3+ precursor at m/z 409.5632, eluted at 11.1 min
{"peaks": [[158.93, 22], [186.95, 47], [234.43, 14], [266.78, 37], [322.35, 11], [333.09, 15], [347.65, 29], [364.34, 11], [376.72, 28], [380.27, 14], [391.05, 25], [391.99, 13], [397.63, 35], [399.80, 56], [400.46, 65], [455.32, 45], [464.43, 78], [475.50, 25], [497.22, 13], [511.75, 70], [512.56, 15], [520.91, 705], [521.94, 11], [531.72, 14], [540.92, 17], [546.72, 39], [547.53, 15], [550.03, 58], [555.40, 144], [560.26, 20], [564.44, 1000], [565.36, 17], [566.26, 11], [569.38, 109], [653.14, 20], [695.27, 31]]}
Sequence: VSLEHEAKVSK (99%)
Monoisotopic mass: 1225.6667 Da; Error: +0.9 ppm; Share of listed intensity explained: 74%; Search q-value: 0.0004; Protein: Iron-regulated ABC transporter membrane component SufB (C8U37_11210, A0A2T5IIW4); Stretches of unproven order: H5-E6, A7-K11
Fragment ions:
y7^2+ 399.80
y8^2+ +E 464.43
y9^2+ +L 520.91
y10^2+ +S 564.44
y10^3+ 376.72
b2 +VS 186.95
b6 695.27
y8-18^2+ 455.32
y10-18^2+ 555.40

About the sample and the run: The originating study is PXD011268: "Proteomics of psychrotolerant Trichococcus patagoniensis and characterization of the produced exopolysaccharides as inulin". Species of origin: Trichococcus patagoniensis. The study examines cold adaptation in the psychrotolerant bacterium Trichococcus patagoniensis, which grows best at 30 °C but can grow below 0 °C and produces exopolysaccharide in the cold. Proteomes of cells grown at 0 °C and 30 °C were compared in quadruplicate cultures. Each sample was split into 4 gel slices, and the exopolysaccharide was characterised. Sample details: strain: DSM 18806T; material: cells; treatment: growth at 30 °C; extract: French press lysate, in-gel tryptic digest; fraction: gel slice b. Digestion enzyme: trypsin. Peptides were fragmented with CID and the spectra were recorded on LTQ Orbitrap. Low-resolution MS/MS; allow 0.5 m/z on fragment masses.